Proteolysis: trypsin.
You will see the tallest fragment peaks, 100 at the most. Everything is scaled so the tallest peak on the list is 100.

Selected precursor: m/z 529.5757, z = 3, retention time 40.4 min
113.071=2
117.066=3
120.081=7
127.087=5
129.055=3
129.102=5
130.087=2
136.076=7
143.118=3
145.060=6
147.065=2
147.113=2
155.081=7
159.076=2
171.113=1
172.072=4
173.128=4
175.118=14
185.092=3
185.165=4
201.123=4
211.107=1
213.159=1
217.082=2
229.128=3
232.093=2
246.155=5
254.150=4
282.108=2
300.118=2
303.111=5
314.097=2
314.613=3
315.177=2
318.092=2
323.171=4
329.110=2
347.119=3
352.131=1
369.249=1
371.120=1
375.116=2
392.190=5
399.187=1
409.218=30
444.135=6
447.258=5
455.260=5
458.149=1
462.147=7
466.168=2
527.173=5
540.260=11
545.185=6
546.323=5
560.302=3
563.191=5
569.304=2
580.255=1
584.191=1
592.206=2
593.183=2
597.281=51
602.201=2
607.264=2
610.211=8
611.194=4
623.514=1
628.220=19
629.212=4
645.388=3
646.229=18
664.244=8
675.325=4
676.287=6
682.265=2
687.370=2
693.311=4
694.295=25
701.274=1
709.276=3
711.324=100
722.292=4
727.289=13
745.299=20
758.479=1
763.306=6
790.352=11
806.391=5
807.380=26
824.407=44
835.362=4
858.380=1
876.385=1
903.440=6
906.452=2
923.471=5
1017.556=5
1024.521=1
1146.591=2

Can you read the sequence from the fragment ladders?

In neutral form, the 3+ precursor at m/z 529.5757 has a mass of 1585.705 Da.

y-ion series, C-terminus onward, starting at 19.018 (water plus a proton):
y1 175.118: +156.100 = R
y2 246.155: +71.037 = A
y3 409.218: +163.063 = Y
y4 540.260: +131.042 = M
y5 597.281: +57.021 = G
y6 711.324: +114.043 = N
y7 824.407: +113.083 = L/I
y8 923.471: +99.064 = V
y9 1024.521: +101.050 = T
Remainder from the last y ion to MH+: 562.19 = residues left unassigned

From the N-terminus, the b series, with one proton (1.007) as its origin:
b2 145.060: +144.053 = possibly G + S
b3 232.093: +87.033 = S
b4 347.119: +115.026 = D
b5 462.147: +115.028 = D
b6 563.191: +101.044 = T
b7 664.244: +101.053 = T
b8 763.306: +99.062 = V
b9 876.385: +113.079 = L/I

Together the steps give [gap 144.053]SDDTTVLNGMYAR, with each open stretch written as its mass. Leu and Ile weigh the same, so both are written L.

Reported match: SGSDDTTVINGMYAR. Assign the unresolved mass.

The gap of 144.053 is SG, calculated 144.053.
Its calculated mass is 1585.704 Da, and the precursor gives 1585.705.

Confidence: secure
Assigned peaks: 117.07 a2, 136.08 immonium Y, 145.06 b2, 172.07 int(NG), 173.13 int(TV-CO), 175.12 y1, 185.17 int(VI-CO), 201.12 int(TV), 213.16 int(VI), 217.08 int(DT), 229.13 y2-NH3, 232.09 b3, 246.16 y2, 303.11 int(NGM), 318.09 int(SDD), 329.11 b4-H2O, 347.12 b4, 352.13 int(GMY), 375.12 int(GSDD), 392.19 y3-NH3, 409.22 y3, 444.14 b5-H2O, 462.15 b5, 540.26 y4, 545.19 b6-H2O, 563.19 b6, 580.26 y5-NH3, 597.28 y5, 646.23 b7-H2O, 664.24 b7, 694.30 y6-NH3, 711.32 y6, 745.30 b8-H2O, 763.31 b8, 807.38 y7-NH3, 824.41 y7, 858.38 b9-H2O, 876.39 b9, 906.45 y8-NH3, 923.47 y8, 1024.52 y9